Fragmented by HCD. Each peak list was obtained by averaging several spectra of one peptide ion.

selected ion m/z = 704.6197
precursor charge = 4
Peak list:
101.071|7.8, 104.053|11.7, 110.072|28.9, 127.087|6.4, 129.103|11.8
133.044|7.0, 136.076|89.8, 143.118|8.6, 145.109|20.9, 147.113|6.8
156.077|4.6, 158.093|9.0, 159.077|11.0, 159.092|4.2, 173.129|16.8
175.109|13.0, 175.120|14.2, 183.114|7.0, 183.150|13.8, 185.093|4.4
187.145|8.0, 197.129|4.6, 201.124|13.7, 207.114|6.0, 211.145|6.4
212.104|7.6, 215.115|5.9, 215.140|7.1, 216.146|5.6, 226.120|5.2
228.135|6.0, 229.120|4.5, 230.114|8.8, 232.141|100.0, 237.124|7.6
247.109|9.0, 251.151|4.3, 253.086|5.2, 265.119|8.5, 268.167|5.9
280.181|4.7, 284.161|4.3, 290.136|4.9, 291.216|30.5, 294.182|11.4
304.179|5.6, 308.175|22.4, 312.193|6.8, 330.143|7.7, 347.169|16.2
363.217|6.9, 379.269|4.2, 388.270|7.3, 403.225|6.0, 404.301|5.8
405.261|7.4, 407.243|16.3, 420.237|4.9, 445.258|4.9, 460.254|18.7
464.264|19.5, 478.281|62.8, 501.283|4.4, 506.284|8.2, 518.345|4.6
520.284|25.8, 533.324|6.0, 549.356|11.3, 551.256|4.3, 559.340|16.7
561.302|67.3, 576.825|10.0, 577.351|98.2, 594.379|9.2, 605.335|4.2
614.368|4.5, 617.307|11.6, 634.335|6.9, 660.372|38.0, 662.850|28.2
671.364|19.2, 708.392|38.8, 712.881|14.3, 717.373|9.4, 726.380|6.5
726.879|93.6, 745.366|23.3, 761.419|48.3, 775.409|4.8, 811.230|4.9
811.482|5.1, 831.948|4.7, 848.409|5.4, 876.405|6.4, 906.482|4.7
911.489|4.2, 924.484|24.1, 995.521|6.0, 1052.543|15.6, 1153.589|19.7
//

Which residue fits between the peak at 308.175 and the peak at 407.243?
Delta = 99.068; match: valine (V) (residue mass 99.068).

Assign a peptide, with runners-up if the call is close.
1. (itraq4)-YVAVMPPHIGDQPLTGAYTVTLDGR, probability 0.99

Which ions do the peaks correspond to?
175.12 y(1); 232.14 y(2); 347.17 y(3); 460.25 y(4); 561.30 y(5); 660.37 y(6); 761.42 y(7); 924.48 y(8); 995.52 y(9); 1052.54 y(10); 1153.59 y(11); 308.18 b(1); 407.24 b(2); 478.28 b(3); 577.35 b(4); 708.39 b(5); 520.28 b(8)²⁺; 576.83 b(9)²⁺; 605.34 b(10)²⁺; 662.85 b(11)²⁺; 726.88 b(12)²⁺; 775.41 b(13)²⁺; 831.95 b(14)²⁺; 158.09 y(1)-NH3; 215.12 y(2)-NH3; 330.14 y(3)-NH3; 906.48 y(8)-H2O; 559.34 b(4)-H2O; 280.18 a(1); 549.36 a(4); 159.08 int(TG); 173.13 int(TV-CO); 183.11 int(TV-H2O); 183.15 int(PL-CO); 187.15 int(LT-CO); 197.13 int(LT-H2O); 201.12 int(TV); 211.15 int(PL); 212.10 int(TGA-H2O); 215.14 int(LT); 226.12 int(QP); 229.12 int(LD); 230.11 int(TGA); 237.12 int(YT-CO); 247.11 int(YT-H2O); 251.15 int(HI); 265.12 int(YT); 294.18 int(PLT-H2O); 312.19 int(PLT); 445.26 int(PPHI); 617.31 int(PPHIGD); 101.07 immonium Q; 104.05 immonium M; 110.07 immonium H; 136.08 immonium Y; 145.11 tag ion